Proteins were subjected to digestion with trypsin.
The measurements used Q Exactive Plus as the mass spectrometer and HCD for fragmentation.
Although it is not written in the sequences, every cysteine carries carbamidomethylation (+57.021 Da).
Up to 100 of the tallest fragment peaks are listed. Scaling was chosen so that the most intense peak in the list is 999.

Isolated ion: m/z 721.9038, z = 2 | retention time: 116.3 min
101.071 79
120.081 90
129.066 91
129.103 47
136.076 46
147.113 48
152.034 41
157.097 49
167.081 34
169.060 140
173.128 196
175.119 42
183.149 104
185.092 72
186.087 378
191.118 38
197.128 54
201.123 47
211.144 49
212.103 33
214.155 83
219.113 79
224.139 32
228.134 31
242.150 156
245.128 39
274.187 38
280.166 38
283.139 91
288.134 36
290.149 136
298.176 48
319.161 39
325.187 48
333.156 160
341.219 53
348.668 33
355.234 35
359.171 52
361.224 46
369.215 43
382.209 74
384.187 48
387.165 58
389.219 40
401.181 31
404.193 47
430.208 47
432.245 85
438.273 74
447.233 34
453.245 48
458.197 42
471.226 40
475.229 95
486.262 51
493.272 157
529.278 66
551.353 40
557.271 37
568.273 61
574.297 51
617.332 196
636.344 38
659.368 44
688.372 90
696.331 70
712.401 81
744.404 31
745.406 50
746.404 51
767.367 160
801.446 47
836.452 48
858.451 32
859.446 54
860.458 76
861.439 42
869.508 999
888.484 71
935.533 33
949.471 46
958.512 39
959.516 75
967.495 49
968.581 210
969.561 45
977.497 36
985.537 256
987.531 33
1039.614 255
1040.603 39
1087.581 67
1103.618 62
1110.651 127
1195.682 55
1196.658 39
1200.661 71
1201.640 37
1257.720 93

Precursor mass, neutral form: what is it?
The calculation (m/z − 1.00728) × 2 returns 1441.793 Da.

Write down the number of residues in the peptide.
Residues: 14.

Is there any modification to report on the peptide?
No, there is none to report.

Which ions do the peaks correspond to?
m/z 147.113: y1 +K
m/z 319.161: y3 +GD
m/z 432.245: y4 +L
m/z 659.368: y6 +NI
m/z 869.508: y8 +PL
m/z 968.581: y9 +V
m/z 1039.614: y10 +A
m/z 1110.651: y11 +A
m/z 1257.720: y12 +F
m/z 186.087: b2 +GQ
m/z 333.156: b3 +F
m/z 404.193: b4 +A
m/z 475.229: b5 +A
m/z 574.297: b6 +V
m/z 129.103: y1-H2O
m/z 169.060: b2-NH3
m/z 387.165: b4-NH3
m/z 557.271: b6-NH3
m/z 447.233: a5
m/z 242.150: int. AAV
m/z 290.149: int. FAA
m/z 325.187: int. PLN
m/z 341.219: int. LNI
m/z 389.219: int. FAAV
m/z 438.273: int. PLNI
m/z 551.353: int. PLNIL
m/z 101.071: immonium Q
m/z 120.081: immonium F

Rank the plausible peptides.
{"GQFAAVPLNILGDK": "99%"}

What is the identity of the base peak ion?
You are looking at y8 at m/z 869.508, which corresponds to the last 8 residues (PLNILGDK), charge 1+.

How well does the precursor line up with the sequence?
Taking 721.9037 as the calculated m/z, the error equals +0.1 ppm.